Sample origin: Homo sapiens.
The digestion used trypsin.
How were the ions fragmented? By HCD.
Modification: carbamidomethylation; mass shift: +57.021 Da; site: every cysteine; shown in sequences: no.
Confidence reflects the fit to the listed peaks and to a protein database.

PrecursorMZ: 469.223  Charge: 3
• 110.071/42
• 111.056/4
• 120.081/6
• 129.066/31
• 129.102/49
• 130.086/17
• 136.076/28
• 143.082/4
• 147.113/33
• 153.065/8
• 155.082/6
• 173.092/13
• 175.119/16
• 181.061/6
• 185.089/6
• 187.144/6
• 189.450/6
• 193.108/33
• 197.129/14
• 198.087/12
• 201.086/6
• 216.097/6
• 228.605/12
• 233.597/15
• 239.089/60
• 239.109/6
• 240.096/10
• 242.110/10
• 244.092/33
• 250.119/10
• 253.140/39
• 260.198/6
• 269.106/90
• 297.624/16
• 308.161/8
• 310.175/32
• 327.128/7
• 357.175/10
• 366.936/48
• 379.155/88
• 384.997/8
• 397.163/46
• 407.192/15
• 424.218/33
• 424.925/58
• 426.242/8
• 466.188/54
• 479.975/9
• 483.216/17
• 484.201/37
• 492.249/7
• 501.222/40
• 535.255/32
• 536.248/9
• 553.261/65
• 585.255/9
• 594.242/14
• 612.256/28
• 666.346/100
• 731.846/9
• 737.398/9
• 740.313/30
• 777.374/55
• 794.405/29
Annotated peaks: y1 147.113, y2 310.175, y3 424.218, y4 553.261, y5 666.346, y6 794.405, b2 269.106, b3 397.163, b4 484.201, b5 612.256, b6 740.313, y1-H2O 129.102, y1-NH3 130.086, y3-NH3 407.192, y4-H2O 535.255, y6-NH3 777.374, b3-H2O 379.155, b4-H2O 466.188, b4-H2O^2+ 233.597, b5-H2O 594.242, b5-H2O^2+ 297.624, b8-NH3^2+ 483.216, internal QS-H2O 198.087, internal QS 216.097, internal EN 244.092, internal LEN 357.175, imm(H) 110.071, imm(Y) 136.076
Peptide call: HMQSQQLENYK
Match probability: 0.99
Formula: C59H92N18O20S; Matched intensity: 65%; Bonds covered: 9 of 10; Protein match: Dysbindin (DTNBP1, Q96EV8); Residues: 149-159; Precursor neutral mass: 1404.647 Da; Residues whose order the peaks leave open: H1-M2